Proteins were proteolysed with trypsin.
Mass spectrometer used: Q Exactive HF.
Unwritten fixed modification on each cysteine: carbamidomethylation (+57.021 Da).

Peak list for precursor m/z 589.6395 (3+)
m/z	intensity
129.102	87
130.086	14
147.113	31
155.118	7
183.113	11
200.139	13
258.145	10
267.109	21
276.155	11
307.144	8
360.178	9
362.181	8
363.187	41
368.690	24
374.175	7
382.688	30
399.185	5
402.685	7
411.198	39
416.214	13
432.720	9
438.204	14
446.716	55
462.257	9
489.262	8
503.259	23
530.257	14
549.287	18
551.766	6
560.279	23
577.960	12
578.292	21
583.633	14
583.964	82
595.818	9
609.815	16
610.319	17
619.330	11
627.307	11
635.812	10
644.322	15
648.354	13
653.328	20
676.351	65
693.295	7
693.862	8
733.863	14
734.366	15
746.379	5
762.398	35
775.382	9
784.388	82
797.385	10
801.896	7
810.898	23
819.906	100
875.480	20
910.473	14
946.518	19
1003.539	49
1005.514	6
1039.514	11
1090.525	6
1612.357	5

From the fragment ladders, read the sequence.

At charge 3+, a precursor m/z of 589.6395 gives a neutral mass of 1765.897 Da.

y ions read from the C-terminal end; the starting point is water plus a proton (19.018):
y1 147.113: +128.095 = K
y2 276.155: +129.042 = E
y3 363.187: +87.032 = S
y4 462.257: +99.070 = V
y5 549.287: +87.030 = S
y6 648.354: +99.067 = V
y7 762.398: +114.044 = N
y8 875.480: +113.082 = L/I
y9 946.518: +71.038 = A
y10 1003.539: +57.021 = G
Going from the last y ion to the whole peptide (MH+): 763.36 = an open gap

The b-ion series, read from the N-terminus, with a start of 1.007 (one proton):
b2 200.139: +199.132 = tentatively A + K, order unknown
b4 416.214: +216.075 = tentatively D + T, or E + S, order unknown
b(n) 530.257: +114.043 = a mass that would fit N, or G + G
b(n) 627.307: +97.050 = P
b(n) 1005.514: +378.207 = an open gap

Between the cleavages of b 627.307 and y 1003.539, by the precursor mass: 137.07 = H

What the steps support is <199.132><216.075><114.043>PHGALNVSVSEK; they leave the rest open. L stands for leucine or isoleucine, which have the same mass.

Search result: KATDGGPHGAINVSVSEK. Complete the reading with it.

199.132: KA, 199.132 by calculation
216.075: TD, 216.075 by calculation
114.043: GG, 114.043 by calculation
Total: 1765.896 Da calculated, 1765.897 Da from the precursor.

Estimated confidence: very high
Annotated peaks:
* 819.91 = y17++
* 129.10 = y1-H2O+
* 784.39 = y16++
* 583.96 = p-NH3+++
* 676.35 = y14++
* 446.72 = b10++
* 1003.54 = y10+
* 363.19 = y3+
* 411.20 = b9++
* 762.40 = y7+
* 147.11 = y1+
* 382.69 = b8++
* 503.26 = b11++
* 560.28 = b12++
* 810.90 = b17++
* 653.33 = b14++
* 875.48 = y8+
* 946.52 = y9+
* 549.29 = y5+
* 610.32 = y12-H2O++
* 609.82 = b13++
* 734.37 = y15++ isotope
* 644.32 = b14-H2O++
* 733.86 = y15++
* 583.63 = p-H2O+++
* 530.26 = b6+
* 130.09 = y1-NH3+
* 438.20 = b10-NH3++
* 648.35 = y6+
* 416.21 = b4+
* 200.14 = b2+
* 183.11 = b2-NH3+
* 627.31 = b7+
* 619.33 = y12++
* 276.16 = y2+
* 258.15 = y2-H2O+
* 775.38 = y16-H2O++
* 462.26 = y4+
* 693.86 = b15-H2O++
* 374.18 = b8-NH3++
* 402.69 = b9-NH3++
* 801.90 = b17-H2O++
* 551.77 = b12-NH3++
* 1005.51 = b11+
* 399.19 = b4-NH3+
* 746.38 = b16++